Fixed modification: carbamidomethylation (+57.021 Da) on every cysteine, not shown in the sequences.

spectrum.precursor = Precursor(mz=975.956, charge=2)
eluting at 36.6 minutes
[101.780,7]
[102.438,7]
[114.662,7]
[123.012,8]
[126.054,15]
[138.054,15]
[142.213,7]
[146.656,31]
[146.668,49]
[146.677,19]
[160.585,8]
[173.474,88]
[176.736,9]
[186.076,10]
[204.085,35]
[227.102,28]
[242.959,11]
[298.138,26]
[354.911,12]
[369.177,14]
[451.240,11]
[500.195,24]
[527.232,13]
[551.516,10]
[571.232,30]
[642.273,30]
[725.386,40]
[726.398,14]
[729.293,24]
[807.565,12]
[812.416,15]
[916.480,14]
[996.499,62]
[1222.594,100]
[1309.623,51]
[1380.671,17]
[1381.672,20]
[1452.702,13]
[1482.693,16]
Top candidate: SDPEAAASPEPSSPPAAGGQK
Conf.: 90%
Could also be: none
Modifications: none | Backbone bonds with an ion: 7 of 20 | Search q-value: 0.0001
Ion assignments: 725.386 = y8, 812.416 = y9, 996.499 = y11, 1222.594 = y13, 1309.623 = y14, 1380.671 = y15, 500.195 = b5, 571.232 = b6, 642.273 = b7, 729.293 = b8, 227.102 = PE internal, 298.138 = PEA internal, 1381.672 = y15+i

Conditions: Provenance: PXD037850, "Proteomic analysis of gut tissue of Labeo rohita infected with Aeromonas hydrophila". In terms of species, the sample is from Labeo rohita. Experimental condition: material: intestine tissue; treatment: vehicle (PBS injection); time: 48 hours post infection. The proteins underwent trypsin digestion. The measurements used Orbitrap Fusion as the mass spectrometer and HCD for fragmentation.